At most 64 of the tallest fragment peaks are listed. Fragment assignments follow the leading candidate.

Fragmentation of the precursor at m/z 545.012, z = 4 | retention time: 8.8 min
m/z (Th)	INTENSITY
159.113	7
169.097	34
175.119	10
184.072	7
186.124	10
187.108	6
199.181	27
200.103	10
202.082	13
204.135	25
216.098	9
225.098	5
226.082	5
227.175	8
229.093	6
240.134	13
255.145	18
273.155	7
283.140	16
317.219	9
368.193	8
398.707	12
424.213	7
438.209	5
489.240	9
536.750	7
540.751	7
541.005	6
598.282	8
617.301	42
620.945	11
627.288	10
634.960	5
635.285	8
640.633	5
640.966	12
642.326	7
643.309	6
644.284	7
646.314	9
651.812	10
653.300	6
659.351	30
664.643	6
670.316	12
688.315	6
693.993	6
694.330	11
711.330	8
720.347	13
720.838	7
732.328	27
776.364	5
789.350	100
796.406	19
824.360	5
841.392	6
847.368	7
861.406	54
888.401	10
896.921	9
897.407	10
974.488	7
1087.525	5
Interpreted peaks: y3++ at 159.113, b2 at 169.097, y2-H2O at 186.124, y2-NH3 at 187.108, y2 at 204.135, internal NGG at 229.093, b3 at 240.134, y6++ at 273.155, y3 at 317.219, b4 at 368.193, y8++ at 398.707, b8++ at 438.209, b10-H2O++ at 536.750, prec-NH3++++ at 540.751, prec-NH3++++ isotope at 541.005, b17+++ at 620.945, b11++ at 627.288, y7-NH3 at 642.326, y12-NH3++ at 643.309, y12++ at 651.812, y7 at 659.351, y18+++ at 670.316, y19+++ at 693.993, y19+++ isotope at 694.330, y13-H2O++ at 711.330, y13++ at 720.347, y8 at 796.406, y15++ at 841.392, y16-NH3++ at 896.921, y10 at 1087.525
Best candidate: PAAQQNQHSQYQHNGGNLGK (0.99)
Modifications: none
Calculated monoisotopic mass: 2176.0158 Da
Intensity explained: 40%
Bond coverage: 14 of 19
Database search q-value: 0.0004
Observed mass: 2176.019 Da

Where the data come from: The protease here was trypsin. The spectra were recorded with HCD fragmentation.